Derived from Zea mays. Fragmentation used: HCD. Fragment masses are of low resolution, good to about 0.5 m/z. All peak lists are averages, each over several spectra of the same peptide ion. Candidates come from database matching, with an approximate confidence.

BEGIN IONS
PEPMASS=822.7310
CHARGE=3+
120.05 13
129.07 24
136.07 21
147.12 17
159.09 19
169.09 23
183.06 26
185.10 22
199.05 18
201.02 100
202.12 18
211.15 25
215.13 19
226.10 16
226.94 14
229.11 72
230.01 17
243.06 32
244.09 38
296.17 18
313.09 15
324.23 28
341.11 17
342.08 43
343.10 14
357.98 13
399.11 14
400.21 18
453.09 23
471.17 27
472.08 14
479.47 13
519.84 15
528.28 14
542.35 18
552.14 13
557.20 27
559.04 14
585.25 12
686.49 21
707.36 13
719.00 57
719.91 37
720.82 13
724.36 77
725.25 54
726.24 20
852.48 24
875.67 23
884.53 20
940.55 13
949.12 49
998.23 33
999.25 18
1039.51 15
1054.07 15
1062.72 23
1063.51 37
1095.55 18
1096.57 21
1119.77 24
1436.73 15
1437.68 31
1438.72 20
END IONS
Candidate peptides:
#1 EVIEVEN(+0.98)SEPEDGWQPVQRPK (95%)
#2 EVIEVENSEPEDGWQ(+0.98)PVQRPK (5%)
Positional isomers that this scan does not fully resolve.
Modifications: deamidation on N7; Chemical formula: C107H164N28O39; Calculated monoisotopic mass: 2465.1710 Da; Explained intensity: 50%; Bonds covered: 14 of 20; Stretches of unproven order: E1-V2, N7-E9, P10-D12, P16-V17
Fragment ions for the leading candidate: 129.07 [y1-H2O], 147.12 [y1], 159.09 [immonium W], 201.02 [a2], 226.10 [y2-H2O], 229.11 [b2], 244.09 [y2], 342.08 [b3], 400.21 [y3], 453.09 [b4-H2O], 471.17 [b4], 519.84 [y8^2+], 528.28 [y4], 686.49 [b12^2+], 707.36 [y6-NH3], 719.00 [y12^2+], 724.36 [y6], 852.48 [y7], 884.53 [y15^2+], 949.12 [y16^2+], 998.23 [y17^2+], 1054.07 [y18-H2O^2+], 1095.55 [y9], 1119.77 [y19^2+], 1436.73 [y12]